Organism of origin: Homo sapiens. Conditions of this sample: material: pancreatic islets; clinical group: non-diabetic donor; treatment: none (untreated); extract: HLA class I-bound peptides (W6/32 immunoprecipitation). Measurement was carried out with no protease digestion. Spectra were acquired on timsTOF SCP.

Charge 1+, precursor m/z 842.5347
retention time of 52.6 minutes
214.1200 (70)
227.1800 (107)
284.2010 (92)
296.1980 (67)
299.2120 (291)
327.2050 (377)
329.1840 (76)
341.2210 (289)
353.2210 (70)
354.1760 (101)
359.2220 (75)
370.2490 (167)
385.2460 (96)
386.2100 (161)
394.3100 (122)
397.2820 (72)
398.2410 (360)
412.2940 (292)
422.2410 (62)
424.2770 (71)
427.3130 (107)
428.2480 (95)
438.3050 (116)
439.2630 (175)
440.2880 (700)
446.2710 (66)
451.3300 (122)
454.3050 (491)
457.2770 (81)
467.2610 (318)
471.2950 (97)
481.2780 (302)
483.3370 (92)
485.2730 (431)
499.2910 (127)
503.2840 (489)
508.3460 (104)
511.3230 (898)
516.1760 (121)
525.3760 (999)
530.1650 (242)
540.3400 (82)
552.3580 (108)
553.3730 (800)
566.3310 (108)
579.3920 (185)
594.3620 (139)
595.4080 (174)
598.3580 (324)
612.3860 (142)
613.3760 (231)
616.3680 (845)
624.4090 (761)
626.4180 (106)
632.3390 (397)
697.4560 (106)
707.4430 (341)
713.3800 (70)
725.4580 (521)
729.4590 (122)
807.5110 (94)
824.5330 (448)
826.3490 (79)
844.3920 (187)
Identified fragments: y6 503.2840; y7 +I 616.3680; y8 +I 729.4590; b4 397.2820; b5 +G 454.3050; b6 +V 553.3730; b7 +A 624.4090; b8 +T 725.4580; y5-H2O 428.2480; y6-H2O 485.2730; y7-H2O 598.3580; b8-H2O 707.4430; a6 525.3760; a8 697.4560; prec-H2O 824.5330; int. GGV 214.1200; int. IIG 284.2010; int. IGGV 327.2050; int. GVAT 329.1840; int. IIGG 341.2210
Putative IDs:
  IIIGGVATV | probable
Modifications: none | Formula: C39H71N9O11 | Calculated monoisotopic mass: 841.5273 Da | Cleavages seen: 8 of 8 | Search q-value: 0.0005 | Protein: Selenide, water dikinase 2 (SEPHS2, Q99611) | Measured neutral mass: 841.527 Da | Residues whose order the peaks leave open: none